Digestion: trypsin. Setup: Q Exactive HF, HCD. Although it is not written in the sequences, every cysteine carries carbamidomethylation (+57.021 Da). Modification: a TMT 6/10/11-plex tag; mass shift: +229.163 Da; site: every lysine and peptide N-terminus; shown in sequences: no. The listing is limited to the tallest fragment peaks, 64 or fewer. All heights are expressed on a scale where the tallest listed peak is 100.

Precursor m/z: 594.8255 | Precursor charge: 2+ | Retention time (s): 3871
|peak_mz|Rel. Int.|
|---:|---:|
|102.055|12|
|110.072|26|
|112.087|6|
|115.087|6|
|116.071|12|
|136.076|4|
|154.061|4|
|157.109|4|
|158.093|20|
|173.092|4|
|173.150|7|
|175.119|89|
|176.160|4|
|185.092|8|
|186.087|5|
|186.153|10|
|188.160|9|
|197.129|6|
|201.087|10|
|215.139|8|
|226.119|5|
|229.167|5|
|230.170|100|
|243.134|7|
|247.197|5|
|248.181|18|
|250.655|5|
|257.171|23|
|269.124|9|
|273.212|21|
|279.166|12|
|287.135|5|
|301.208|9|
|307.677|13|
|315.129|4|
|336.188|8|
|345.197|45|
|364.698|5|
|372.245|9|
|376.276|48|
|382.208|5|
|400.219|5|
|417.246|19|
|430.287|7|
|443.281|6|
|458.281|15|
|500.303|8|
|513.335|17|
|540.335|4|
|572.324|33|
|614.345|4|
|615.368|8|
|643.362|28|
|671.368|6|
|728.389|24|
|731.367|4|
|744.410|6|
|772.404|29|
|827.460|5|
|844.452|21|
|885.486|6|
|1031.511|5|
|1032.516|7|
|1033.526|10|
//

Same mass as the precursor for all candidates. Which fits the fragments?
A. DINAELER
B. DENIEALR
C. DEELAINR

It is A, DINAELER. Series b and y, matched ions: 10 for A, 3 for B and 3 for C.

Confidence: confident
Ions assigned: immonium E 102.055 | immonium R-NH3 112.087 | y1-H2O 157.109 | y1-NH3 158.093 | y1 175.119 | tag ion 230.170 | y2-NH3 287.135 | int. NAE 315.129 | b1 345.197 | y3-NH3 400.219 | y3 417.246 | a2 430.287 | b2 458.281 | b3 572.324 | a4 615.368 | b4 643.362 | y6 731.367 | a5 744.410 | b5 772.404 | y7 844.452 | b6 885.486